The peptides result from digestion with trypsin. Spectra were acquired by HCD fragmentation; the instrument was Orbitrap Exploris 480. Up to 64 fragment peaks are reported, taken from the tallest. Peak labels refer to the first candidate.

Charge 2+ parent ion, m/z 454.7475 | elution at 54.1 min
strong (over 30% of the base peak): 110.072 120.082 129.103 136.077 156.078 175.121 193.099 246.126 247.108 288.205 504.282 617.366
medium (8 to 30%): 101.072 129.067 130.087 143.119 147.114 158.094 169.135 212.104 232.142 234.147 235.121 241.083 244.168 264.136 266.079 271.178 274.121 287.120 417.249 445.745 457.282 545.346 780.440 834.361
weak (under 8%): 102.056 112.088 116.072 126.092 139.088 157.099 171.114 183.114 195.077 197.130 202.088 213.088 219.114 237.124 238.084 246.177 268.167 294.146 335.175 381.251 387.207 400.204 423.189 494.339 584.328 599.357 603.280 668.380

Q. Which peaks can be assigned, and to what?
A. 504.282 y4 | 617.366 y5 | 136.077 immonium Y | 288.205 y2 | 175.121 y1 | 445.745 p-H2O++ | 274.121 b2-H2O | 264.136 a2 | 101.072 a1 | 417.249 y3 | 158.094 y1-NH3 | 271.178 y2-NH3 | 102.056 immonium E | 112.088 immonium R-NH3 | 603.280 b5-H2O | 387.207 b3-H2O | 599.357 y5-H2O

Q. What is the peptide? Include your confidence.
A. QYLSELR (near certain, 99%)

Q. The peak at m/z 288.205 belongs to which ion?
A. mz=288.205; ion=y2; description=the last 2 residues (LR), charge 1+

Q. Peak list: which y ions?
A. y1, y2, y3, y4 and y5.

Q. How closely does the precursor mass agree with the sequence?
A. The calculated value is m/z 454.7454, and the resulting error is +4.5 ppm.